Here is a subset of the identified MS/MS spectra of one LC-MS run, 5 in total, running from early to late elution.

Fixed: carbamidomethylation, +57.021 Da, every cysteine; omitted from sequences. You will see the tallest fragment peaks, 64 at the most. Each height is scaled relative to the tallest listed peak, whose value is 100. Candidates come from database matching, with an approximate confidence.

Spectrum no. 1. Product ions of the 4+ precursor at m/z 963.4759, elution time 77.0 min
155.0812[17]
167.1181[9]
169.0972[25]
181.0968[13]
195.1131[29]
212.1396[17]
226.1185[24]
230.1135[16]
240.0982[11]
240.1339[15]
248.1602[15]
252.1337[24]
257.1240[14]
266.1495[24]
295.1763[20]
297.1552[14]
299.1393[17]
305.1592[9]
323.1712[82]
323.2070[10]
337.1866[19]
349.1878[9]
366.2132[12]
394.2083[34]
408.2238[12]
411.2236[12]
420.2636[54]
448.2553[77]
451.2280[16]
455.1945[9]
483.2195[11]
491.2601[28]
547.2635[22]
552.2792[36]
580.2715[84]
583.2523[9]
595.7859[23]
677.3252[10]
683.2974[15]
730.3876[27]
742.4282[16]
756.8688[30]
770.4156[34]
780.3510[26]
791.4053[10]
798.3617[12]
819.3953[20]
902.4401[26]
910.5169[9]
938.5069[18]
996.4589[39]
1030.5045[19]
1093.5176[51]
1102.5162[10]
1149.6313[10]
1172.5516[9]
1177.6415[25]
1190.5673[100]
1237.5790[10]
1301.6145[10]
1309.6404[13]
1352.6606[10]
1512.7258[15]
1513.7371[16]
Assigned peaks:
ion	m/z
y11	1190.5673
internal PPAQGE	580.2715
internal QPP	323.1712
internal PPGPV	448.2553
y10	1093.5176
y9	996.4589
internal PPAQ	394.2083
y14++	756.8688
internal PGPAPA	491.2601
y7-H2O	780.3510
internal GPA	226.1185
internal PPG	252.1337
internal PAP	266.1495
y11++	595.7859
y10++	547.2635
internal PAPA	337.1866
b9	1030.5045
a2	299.1393
internal QQPP	451.2280
y14 isotope	1513.7371
y14	1512.7258
y2	248.1602
internal APA	240.1339
internal AQG	257.1240
internal PAQ	297.1552
y7	798.3617
internal PAPAA	408.2238
y3	411.2236
internal PAQGE	483.2195
b13	1352.6606
y12-NH3	1301.6145
b3	455.1945
internal PPGP	349.1878
y11-H2O	1172.5516
b4	583.2523
Matches: {"YYQQPPGPVPGPAPAPAAPPAQGEPPQPPPTGQSDYTK": "good, 90%"}
PTMs: none | Molecular formula: C176H256N44O54 | Theoretical neutral mass: 3849.8639 Da | Precursor error: +2.8 ppm | Explained intensity: 64% | Neutral mass: 3849.874 Da

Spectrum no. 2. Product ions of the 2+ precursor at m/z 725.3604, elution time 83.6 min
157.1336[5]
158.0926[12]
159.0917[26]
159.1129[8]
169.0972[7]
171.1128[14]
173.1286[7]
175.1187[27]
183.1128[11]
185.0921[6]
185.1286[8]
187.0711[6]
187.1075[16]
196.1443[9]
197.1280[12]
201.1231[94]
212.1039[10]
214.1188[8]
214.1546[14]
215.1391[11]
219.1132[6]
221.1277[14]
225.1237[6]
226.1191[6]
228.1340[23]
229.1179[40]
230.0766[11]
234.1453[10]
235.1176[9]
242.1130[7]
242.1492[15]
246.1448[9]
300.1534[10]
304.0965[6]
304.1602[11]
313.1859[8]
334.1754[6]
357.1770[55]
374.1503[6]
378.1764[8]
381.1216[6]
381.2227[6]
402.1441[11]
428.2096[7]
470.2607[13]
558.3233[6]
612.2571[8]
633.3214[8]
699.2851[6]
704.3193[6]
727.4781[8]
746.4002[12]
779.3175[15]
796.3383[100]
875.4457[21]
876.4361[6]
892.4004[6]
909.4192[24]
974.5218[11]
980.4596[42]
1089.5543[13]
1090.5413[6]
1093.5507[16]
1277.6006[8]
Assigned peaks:
ion	m/z
y7	796.3383
a2	201.1231
b3	357.1770
y9	980.4596
b2	229.1179
y1	175.1187
y8	909.4192
y10	1093.5507
y7-NH3	779.3175
internal IQ	242.1492
internal IQ-CO	214.1546
b4	470.2607
y1-NH3	158.0926
internal PSGC	402.1441
internal QIA	313.1859
y5	612.2571
internal IA	185.1286
y3-NH3	378.1764
internal PSG	242.1130
internal PS	185.0921
y6	699.2851
internal GCY	381.1216
y8-NH3	892.4004
internal IA-CO	157.1336
Matches: {"DIQIALPSGCYGR": "firm, 99%"}
PTMs: only the fixed ones | Molecular formula: C62H100N18O20S | Theoretical neutral mass: 1448.7082 Da | Precursor error: -1.3 ppm | Explained intensity: 58% | Neutral mass: 1448.706 Da

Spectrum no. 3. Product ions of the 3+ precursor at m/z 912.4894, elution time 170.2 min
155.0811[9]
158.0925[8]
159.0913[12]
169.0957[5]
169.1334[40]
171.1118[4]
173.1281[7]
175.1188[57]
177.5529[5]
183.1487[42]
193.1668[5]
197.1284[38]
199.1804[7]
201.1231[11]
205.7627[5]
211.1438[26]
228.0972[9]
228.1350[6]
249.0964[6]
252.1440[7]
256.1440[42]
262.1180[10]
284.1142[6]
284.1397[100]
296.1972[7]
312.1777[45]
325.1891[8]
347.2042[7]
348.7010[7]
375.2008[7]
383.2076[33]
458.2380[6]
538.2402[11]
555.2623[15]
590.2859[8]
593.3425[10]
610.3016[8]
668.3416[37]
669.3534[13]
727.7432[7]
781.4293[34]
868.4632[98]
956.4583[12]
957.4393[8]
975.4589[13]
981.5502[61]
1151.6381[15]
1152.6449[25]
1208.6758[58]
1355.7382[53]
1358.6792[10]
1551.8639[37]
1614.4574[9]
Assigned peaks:
ion	m/z
internal PW	284.1397
y7	868.4632
y8	981.5502
y11	1208.6758
y1	175.1188
y12	1355.7382
y2	312.1777
internal PW-CO	256.1440
a2	183.1487
internal PV-CO	169.1334
internal PV	197.1284
y5	668.3416
y14	1551.8639
y6	781.4293
internal PWV	383.2076
b2	211.1438
y4	555.2623
W immonium	159.0913
y4-NH3	538.2402
internal LS	201.1231
b5	593.3425
internal FGG	262.1180
y1-NH3	158.0925
internal FGGI	375.2008
internal LS-CO	173.1281
internal PVFGG	458.2380
internal IN	228.1350
internal GI	171.1118
Matches: {"PIPWVSGTSASTPVFGGILSLINEHR": "firm, 99%"}
PTMs: none | Molecular formula: C125H195N33O36 | Theoretical neutral mass: 2734.4442 Da | Precursor error: +0.8 ppm | Explained intensity: 80% | Neutral mass: 2734.446 Da

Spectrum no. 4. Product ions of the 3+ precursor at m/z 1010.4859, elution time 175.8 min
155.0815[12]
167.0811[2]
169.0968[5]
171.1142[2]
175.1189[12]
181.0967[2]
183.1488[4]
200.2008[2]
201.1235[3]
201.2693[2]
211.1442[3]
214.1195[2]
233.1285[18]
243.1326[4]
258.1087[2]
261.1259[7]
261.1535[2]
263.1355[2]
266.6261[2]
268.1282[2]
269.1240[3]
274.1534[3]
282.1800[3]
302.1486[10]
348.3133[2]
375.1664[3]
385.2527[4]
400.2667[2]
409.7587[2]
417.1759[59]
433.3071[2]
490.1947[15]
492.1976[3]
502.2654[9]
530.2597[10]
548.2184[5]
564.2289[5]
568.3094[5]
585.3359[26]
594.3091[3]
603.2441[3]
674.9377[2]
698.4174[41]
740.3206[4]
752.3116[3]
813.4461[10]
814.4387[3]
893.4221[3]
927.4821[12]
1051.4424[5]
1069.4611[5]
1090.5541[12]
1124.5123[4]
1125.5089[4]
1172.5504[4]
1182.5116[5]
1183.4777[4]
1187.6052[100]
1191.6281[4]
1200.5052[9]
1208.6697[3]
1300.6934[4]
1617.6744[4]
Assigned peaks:
ion	m/z
y10	1187.6052
internal PGFD	417.1759
y6	698.4174
y5	585.3359
internal PYND	490.1947
y9	1090.5541
internal GP	155.0815
y1	175.1189
y8	927.4821
internal PGFDI	530.2597
y7	813.4461
internal FGP	302.1486
b11	1200.5052
y5-NH3	568.3094
b5	564.2289
internal PA	169.0968
b10	1069.4611
b10-H2O	1051.4424
internal IP-CO	183.1488
internal LE	243.1326
y11	1300.6934
internal PYN	375.1664
y10++	594.3091
internal LPA	282.1800
b6-H2O	603.2441
internal IP	211.1442
b2-H2O	181.0967
a2	171.1142
b3-H2O	268.1282
Matches: {"PTSYDGFGPFMPGFDIIPYNDLPALER": "good, 90%"}
PTMs: none | Molecular formula: C142H201N31O41S | Theoretical neutral mass: 3028.4317 Da | Precursor error: +1.4 ppm | Explained intensity: 75% | Neutral mass: 3028.436 Da

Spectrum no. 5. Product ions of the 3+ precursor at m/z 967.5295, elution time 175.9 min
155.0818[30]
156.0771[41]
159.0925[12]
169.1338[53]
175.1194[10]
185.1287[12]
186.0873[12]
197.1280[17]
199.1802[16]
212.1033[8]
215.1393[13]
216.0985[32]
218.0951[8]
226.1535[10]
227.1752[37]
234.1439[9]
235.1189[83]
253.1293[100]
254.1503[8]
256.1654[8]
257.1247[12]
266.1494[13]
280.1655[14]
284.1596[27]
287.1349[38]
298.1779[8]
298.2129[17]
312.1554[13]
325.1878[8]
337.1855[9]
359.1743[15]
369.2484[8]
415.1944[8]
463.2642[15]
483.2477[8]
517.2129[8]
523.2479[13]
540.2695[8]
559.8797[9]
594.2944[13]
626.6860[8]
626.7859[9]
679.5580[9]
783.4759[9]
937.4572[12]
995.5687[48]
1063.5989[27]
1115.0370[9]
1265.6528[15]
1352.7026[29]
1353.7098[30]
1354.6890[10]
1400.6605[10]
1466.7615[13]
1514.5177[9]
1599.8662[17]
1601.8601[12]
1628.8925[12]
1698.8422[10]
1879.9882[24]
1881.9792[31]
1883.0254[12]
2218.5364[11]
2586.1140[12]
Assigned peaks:
ion	m/z
y2	253.1293
y2-H2O	235.1189
y1	156.0771
internal TNA	287.1349
y12 isotope	1353.7098
b2	155.0818
y12	1352.7026
y9	1063.5989
internal PVS	284.1596
y17	1879.9882
internal AIL	298.2129
y4	463.2642
y11	1265.6528
internal PVT-H2O	280.1655
internal PVS-H2O	266.1494
b6-NH3	523.2479
b7-NH3	594.2944
internal NAA	257.1247
a3	226.1535
b4-H2O	337.1855
internal PVT	298.1779
internal AAIL	369.2484
b6	540.2695
b3	254.1503
internal AAI	256.1654
Matches: {"GPVTNAAILLAPVSMLSSDFRPSLPLPH": "good, 90%"}
PTMs: none | Molecular formula: C132H214N34O37S | Theoretical neutral mass: 2899.5630 Da | Precursor error: +1.3 ppm | Explained intensity: 51% | Neutral mass: 2899.567 Da

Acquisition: This sample is of Homo sapiens origin. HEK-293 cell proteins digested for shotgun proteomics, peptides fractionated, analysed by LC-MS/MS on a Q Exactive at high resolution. Sample details: strain: HEK-293; material: cells. The spectra were recorded with HCD fragmentation.